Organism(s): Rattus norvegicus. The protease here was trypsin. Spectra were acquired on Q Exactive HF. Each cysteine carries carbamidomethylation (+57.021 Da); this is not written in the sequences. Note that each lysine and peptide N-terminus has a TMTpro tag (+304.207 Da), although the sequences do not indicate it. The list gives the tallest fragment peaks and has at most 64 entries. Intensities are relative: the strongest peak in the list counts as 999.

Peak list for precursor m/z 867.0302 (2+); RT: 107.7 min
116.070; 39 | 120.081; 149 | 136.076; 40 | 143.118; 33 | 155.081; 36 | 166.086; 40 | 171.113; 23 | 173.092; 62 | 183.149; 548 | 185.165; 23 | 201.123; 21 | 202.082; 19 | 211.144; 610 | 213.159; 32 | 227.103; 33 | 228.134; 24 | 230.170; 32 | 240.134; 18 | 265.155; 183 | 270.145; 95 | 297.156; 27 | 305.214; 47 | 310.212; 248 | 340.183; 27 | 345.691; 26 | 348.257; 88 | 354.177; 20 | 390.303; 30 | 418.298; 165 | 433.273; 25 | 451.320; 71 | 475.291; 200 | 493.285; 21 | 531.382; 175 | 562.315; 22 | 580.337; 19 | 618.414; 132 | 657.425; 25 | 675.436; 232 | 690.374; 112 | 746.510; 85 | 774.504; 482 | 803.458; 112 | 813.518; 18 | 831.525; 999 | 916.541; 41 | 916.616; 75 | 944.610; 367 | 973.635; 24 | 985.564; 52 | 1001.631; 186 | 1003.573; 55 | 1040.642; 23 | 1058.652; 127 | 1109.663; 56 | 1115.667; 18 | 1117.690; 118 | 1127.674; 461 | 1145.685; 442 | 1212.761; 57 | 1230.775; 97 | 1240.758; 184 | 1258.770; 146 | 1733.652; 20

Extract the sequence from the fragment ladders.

The neutral mass calculated from the precursor m/z 867.0302 and charge 2+ is 1732.046 Da.

y series, C-terminal end first, starting from the mass of water plus a proton (19.018):
y1 166.086: +147.068 = F
y2 265.155: +99.069 = V
y4 475.291: +210.136 = perhaps L/I + P (order unknown)
Last y -> MH+ (whole peptide): 1257.76 = a gap, left open

The b series goes from the N-terminus, and its starting value is a proton (1.007):
b1 418.298: +417.291 = L/I with the terminal +304.21
b2 531.382: +113.084 = L/I
b3 618.414: +87.032 = S
b4 675.436: +57.022 = G
b5 774.504: +99.068 = V
b6 831.525: +57.021 = G
b7 944.610: +113.085 = L/I
b8 1001.631: +57.021 = G
b9 1058.652: +57.021 = G
b10 1145.685: +87.033 = S
b11 1258.770: +113.085 = L/I

Partial sequence: LLSGVGLGGSL(210.136 Da)VF. Leu and Ile weigh the same, so both are written L.

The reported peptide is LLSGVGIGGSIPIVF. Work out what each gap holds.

210.136 Da is PI, whose residues add up to 210.137.
Total: 1732.046 Da calculated, 1732.046 Da from the precursor.

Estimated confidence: 0.99
Assignments: imm F (120.081); int(GI-CO) (143.118); y1 (166.086); int(GI) (171.113); int(IP-CO) (183.149); int(IV-CO) (185.165); int(LS) (201.123); int(GGS) (202.082); int(IP) (211.144); int(IV) (213.159); int(GIG) (228.134); y2 (265.155); whole tag (305.214); int(PIV) (310.212); a1 (390.303); b1 (418.298); y4 (475.291); b2 (531.382); b3 (618.414); b4-H2O (657.425); b4 (675.436); a5 (746.510); b5 (774.504); b6-H2O (813.518); b6 (831.525); a7 (916.616); b7 (944.610); a8 (973.635); b8 (1001.631); b9-H2O (1040.642); b9 (1058.652); a10 (1117.690); b10-H2O (1127.674); b10 (1145.685); a11 (1230.775); b11-H2O (1240.758); b11 (1258.770)